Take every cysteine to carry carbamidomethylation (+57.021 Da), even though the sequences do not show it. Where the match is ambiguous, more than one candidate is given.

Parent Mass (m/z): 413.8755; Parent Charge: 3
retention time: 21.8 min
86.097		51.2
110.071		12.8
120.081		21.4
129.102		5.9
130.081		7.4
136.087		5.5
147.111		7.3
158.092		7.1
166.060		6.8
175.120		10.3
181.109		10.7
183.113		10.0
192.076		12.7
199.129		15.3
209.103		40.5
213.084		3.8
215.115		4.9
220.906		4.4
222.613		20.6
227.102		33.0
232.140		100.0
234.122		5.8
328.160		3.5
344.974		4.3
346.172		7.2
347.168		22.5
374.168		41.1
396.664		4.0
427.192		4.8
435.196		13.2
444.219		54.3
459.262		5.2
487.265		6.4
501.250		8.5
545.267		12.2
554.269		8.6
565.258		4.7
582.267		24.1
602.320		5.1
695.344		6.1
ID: AHPEFITPDGR (0.99)
Chemical formula: C55H82N16O17 | Calculated mass: 1238.6044 Da | Error: +0.2 ppm | Matched intensity: 80% | Protein: Methionine--tRNA ligase (metG, P67580) | Position in protein: 187-197 | Observed mass: 1238.605 Da
Marked peaks: 232.140 y2 | 444.219 y4 | 86.097 immonium L/I | 374.168 int PEF | 209.103 b2 | 227.102 int PE | 582.267 b5 | 347.168 y3 | 120.081 immonium F | 222.613 y4^2+ | 435.196 b4 | 110.071 immonium H | 545.267 y5 | 181.109 a2 | 175.120 y1 | 554.269 a5 | 158.092 y1-17 | 695.344 b6 | 459.262 int FITP | 215.115 y2-17 | 427.192 y4-17

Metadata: The study covers Streptococcus pneumoniae TIGR4 and Streptococcus pneumoniae D39. Sample conditions: strain: TIGR4; genotype: wild type; material: cell lysate; extract: size-exclusion fractions 4-5, >10 kDa, SDS-PAGE band. The protease here was trypsin. The instrument was Q Exactive HF.